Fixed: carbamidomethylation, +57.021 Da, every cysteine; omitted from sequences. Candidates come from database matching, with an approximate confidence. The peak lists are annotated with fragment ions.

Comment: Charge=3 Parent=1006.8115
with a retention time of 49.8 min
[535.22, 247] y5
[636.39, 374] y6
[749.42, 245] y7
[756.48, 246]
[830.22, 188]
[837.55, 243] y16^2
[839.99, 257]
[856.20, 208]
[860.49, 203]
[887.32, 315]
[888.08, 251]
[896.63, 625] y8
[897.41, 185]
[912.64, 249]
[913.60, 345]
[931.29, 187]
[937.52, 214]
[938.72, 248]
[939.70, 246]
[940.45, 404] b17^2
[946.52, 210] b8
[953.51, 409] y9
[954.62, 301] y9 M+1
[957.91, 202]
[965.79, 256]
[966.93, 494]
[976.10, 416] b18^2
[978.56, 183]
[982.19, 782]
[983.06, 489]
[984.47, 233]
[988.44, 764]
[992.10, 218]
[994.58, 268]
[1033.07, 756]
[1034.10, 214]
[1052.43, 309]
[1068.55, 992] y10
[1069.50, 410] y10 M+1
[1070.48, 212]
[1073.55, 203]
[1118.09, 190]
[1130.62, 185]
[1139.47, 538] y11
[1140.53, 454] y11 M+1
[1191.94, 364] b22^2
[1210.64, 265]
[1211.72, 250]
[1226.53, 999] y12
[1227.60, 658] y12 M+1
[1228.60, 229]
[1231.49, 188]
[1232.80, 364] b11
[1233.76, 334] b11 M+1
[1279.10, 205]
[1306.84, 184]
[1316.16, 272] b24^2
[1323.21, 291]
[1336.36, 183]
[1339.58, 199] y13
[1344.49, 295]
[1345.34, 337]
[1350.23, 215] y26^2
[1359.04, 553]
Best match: YRLPSN(+0.98)VDQSALSCSLSADGM(+15.99)LTFSGPK, 65%; alternatively YRLPSNVDQ(+0.98)SALSCSLSADGM(+15.99)LTFSGPK, 10%; alternatively YR(+0.98)LPSNVDQSALSCSLSADGM(+15.99)LTFSGPK, 5%; alternatively another sequence or form, 20%
The fragments leave the site open.
From protein: Alpha-crystallin A chain (Cryaa, P24623); Residues: 141-168; Neutral mass: 3017.413 Da

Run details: Material from Rattus norvegicus was analysed. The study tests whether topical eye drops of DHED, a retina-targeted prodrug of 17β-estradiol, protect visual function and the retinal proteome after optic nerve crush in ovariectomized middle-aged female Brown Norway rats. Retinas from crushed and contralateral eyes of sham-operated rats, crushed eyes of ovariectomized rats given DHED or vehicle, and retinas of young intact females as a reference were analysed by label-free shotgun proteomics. The sample: strain: Brown Norway; material: retina. Proteolytic enzyme: trypsin. For these measurements the instrument was LTQ Orbitrap Velos. Expect fragment mass errors of up to 0.5 m/z.